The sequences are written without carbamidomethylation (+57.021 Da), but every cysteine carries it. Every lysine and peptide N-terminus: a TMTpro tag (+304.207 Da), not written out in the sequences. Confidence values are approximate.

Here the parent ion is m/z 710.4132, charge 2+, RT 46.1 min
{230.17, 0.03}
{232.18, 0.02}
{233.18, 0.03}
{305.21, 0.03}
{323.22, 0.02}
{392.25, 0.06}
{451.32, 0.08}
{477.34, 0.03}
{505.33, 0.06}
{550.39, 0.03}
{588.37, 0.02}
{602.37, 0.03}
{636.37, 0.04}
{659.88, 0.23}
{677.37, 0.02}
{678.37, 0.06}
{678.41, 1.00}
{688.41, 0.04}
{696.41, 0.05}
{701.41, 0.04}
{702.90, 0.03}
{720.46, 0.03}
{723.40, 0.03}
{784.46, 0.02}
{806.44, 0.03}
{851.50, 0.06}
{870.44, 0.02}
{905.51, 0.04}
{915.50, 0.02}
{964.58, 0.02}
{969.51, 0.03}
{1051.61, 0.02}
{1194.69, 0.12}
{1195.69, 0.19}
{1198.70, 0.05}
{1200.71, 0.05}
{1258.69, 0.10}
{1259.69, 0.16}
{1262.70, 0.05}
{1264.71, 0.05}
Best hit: SIMSM[Oxidation]VK (prob. 0.99)
Chemical formula: C49[13C]14H112N10[15N]4O17S2; Calculated monoisotopic mass: 1418.8122 Da; Intensity explained: 55%; Cleavages seen: 6 of 6; Source protein: Protein O-GlcNAcase (Oga, Q9EQQ9); Protein positions: 649-655; Organism: Mus musculus; Precursor neutral mass: 1418.812 Da; Order not shown by the fragments: none
Explained peaks: 451.32 = y1, 550.39 = y2, 784.46 = y4, 915.50 = y5, 392.25 = b1, 505.33 = b2, 636.37 = b3, 723.40 = b4, 870.44 = b5, 969.51 = b6, 720.46 = y4-CH4SO, 851.50 = y5-CH4SO, 964.58 = y6-CH4SO, 806.44 = b5-CH4SO, 905.51 = b6-CH4SO, 477.34 = a2, 678.41 = prec-CH4SO++, 701.41 = prec-H2O++, 305.21 = cleaved tag

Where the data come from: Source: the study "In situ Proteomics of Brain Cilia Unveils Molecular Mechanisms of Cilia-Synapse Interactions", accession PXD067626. Taxon: Mus musculus. Experimental condition: extract: streptavidin-enriched biotinylated proteins; fraction: fraction 11. The peptides come from proteins digested with trypsin. Fragmented using HCD.